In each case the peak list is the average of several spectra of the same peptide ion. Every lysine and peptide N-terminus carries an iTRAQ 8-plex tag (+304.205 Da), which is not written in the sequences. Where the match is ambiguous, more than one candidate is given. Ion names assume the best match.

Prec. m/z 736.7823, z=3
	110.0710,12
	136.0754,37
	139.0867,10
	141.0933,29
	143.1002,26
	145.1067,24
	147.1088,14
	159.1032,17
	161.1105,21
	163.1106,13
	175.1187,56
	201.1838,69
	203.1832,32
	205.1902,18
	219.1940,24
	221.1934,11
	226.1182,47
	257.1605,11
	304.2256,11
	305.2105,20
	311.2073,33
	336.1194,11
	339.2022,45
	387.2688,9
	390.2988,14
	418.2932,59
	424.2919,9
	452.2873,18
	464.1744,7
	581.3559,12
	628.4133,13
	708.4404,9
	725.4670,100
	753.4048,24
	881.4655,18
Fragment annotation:
| m/z | ion |
|---|---|
| 175.1187 | y1 +R |
| 387.2688 | y3 +IV |
| 628.4133 | y6 +GAI |
| 725.4670 | y7 +P |
| 418.2932 | b1 +I |
| 581.3559 | b2 +Y |
| 753.4048 | b4 +GD |
| 881.4655 | b5 +Q |
| 257.1605 | y2-NH3 |
| 708.4404 | y7-NH3 |
| 390.2988 | a1 |
| 226.1182 | internal PGA |
| 336.1194 | internal YGD |
| 339.2022 | internal PGAI |
| 452.2873 | internal PGAII |
| 464.1744 | internal YGDQ |
| 136.0754 | imm Y |
| 305.2105 | whole tag |
Assignment: IYGDQVAKPGAIIVR
Certainty: high
Chemical formula: C87[13C]14H170N26[15N]2O26 | Theoretical neutral mass: 2207.3251 Da | Cleavages seen: 8 of 14 | Residues the ladder does not order: G3-D4, V6-K8, G10-I12, I13-V14

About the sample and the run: Species sampled: Arabidopsis thaliana. Acquired with HCD fragmentation.